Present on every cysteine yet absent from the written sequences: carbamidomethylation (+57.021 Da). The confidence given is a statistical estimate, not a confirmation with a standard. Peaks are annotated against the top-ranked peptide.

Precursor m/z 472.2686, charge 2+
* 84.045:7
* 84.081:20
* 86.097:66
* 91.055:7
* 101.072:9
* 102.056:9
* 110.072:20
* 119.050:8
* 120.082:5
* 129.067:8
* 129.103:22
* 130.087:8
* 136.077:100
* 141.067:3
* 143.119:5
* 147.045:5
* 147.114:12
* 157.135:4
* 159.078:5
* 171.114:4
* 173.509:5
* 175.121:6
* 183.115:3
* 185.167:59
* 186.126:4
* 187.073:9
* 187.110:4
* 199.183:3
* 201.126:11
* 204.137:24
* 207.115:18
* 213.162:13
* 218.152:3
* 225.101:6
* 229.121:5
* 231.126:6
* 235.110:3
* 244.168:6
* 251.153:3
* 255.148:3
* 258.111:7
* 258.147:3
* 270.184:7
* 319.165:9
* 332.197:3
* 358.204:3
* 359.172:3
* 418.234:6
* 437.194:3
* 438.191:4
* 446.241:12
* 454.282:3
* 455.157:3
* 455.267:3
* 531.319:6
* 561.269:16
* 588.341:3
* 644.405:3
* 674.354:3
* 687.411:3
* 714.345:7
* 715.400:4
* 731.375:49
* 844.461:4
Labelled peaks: 84.08 [immonium K-NH3], 86.10 [immonium L/I], 129.10 [y1-H2O], 130.09 [y1-NH3], 147.11 [y1], 185.17 [a2], 201.13 [y2-NH3], 213.16 [b2], 218.15 [y2], 270.18 [b3], 332.20 [y3], 446.24 [y5], 561.27 [y6], 674.35 [y7], 714.35 [y8-NH3], 731.38 [y8], 844.46 [y9]
Peptide call: VIGIDGGNAK
Probability: 0.99
Close rivals: none
Error: +9.7 ppm; Matched intensity: 46%; Bond coverage: 8 of 9; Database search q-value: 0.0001; Order taken from the database: none

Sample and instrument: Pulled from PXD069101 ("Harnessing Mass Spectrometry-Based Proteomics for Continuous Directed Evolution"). Organism(s): Saccharomyces cerevisiae. Sample details: method: nano C18 LC, Orbitrap Fusion DDA, label-free. Proteolytic enzyme: trypsin. Fragmentation technique: HCD.